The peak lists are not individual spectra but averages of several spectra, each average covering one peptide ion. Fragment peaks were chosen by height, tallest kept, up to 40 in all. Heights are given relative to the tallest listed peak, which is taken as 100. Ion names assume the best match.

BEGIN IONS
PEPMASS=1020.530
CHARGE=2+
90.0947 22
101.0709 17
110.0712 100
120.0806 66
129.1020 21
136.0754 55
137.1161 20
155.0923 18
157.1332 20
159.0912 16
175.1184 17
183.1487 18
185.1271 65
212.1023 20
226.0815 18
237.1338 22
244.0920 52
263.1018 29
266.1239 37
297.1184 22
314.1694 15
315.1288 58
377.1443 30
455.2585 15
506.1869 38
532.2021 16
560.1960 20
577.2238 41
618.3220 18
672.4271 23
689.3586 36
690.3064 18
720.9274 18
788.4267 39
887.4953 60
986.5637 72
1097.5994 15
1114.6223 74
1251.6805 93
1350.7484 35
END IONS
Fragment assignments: y1+ +R[Label:13C(6)15N(4)] at 185.13, y5+ at 455.26, y6+ +Y at 618.32, y7+ +A at 689.36, y8+ +V at 788.43, y9+ +V at 887.50, y10+ +V at 986.56, y11+ +Q at 1114.62, y12+ +H at 1251.68, y13+ +V at 1350.75, b2+ +DF at 263.10, b3+ +N at 377.14, b4+ +E at 506.19, b5+ +A at 577.22, b6+ +L at 690.31, y11-NH3+ at 1097.60, b5-NH3+ at 560.20, int NE-H2O at 226.08, int VH at 237.13, int NE at 244.09, int HQ at 266.12, int NEA-H2O at 297.12, int EAL at 314.17, int NEA at 315.13, imm. Q at 101.07, imm. H at 110.07, imm. F at 120.08, imm. Y at 136.08
Best candidate: DFNEALVHQVVVAYAAGAR[Label:13C(6)15N(4)] - very high
Theoretical neutral mass: 2039.0464 Da
Backbone bonds with an ion: 14 of 18
Protein's organism: Escherichia coli

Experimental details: The sample originates from Escherichia coli. MS/MS fragmentation: HCD.